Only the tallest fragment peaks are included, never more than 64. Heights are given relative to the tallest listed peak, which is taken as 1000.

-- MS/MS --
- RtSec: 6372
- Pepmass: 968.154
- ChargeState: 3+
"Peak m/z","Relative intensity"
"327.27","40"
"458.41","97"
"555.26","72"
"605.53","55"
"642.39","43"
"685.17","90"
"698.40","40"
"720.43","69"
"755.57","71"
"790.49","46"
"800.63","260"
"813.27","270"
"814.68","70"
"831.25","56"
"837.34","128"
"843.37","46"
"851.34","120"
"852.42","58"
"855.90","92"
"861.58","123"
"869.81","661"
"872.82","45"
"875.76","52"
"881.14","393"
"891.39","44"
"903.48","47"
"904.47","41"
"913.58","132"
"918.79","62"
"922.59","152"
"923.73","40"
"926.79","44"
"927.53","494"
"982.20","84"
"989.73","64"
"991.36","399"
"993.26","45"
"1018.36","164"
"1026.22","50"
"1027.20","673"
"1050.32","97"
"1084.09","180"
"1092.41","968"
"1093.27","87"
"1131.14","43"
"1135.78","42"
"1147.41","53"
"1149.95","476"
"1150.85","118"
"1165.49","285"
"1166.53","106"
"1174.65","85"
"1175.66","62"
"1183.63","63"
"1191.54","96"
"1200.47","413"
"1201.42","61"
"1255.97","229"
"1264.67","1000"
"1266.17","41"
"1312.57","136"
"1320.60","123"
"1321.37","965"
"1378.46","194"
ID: SLLQLSKLQLDRNDIDQAMDTQIDE
ID confidence: 0.99
Modified residues: none; Elemental formula: C121H204N34O46S; Theoretical neutral mass: 2901.4390 Da; Source protein: Endocytosis protein end4 (end4, Q9P6L5); Position in protein: 653-677; Protein's organism: Schizosaccharomyces pombe; Observed mass: 2901.440 Da
Identified fragments: b5 = 555.26; b6 = 642.39; b18+++ = 685.17; b12++ = 698.40; y6 = 720.43; b13++ = 755.57; b21+++ = 800.63; b14++ = 813.27; y7 = 851.34; y7 iso1 = 852.42; b15++ = 869.81; b23+++ or y15-H2O++ = 881.14; y8 = 922.59; y8 iso1 = 923.73; b17-H2O++ = 982.20; b17++ = 991.36; y9 = 1050.32; b19++ = 1092.41; y19++ = 1131.14; y10-H2O = 1147.41; b20++ = 1149.95; y10 = 1165.49; y10 iso1 = 1166.53; y20++ = 1174.65; b21-H2O++ or b21-NH3++ = 1191.54; b21++ = 1200.47; b23++ = 1320.60; b24++ = 1378.46

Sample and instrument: Source organism: Schizosaccharomyces pombe OY26. Sample details: strain: oy26; material: whole cell lysate; extract: in-gel digest with GluC. Protease used: Glu-C. The spectra come from LTQ Orbitrap Elite, and fragmentation was by CID. The fragment scans are low resolution (about ±0.5 m/z).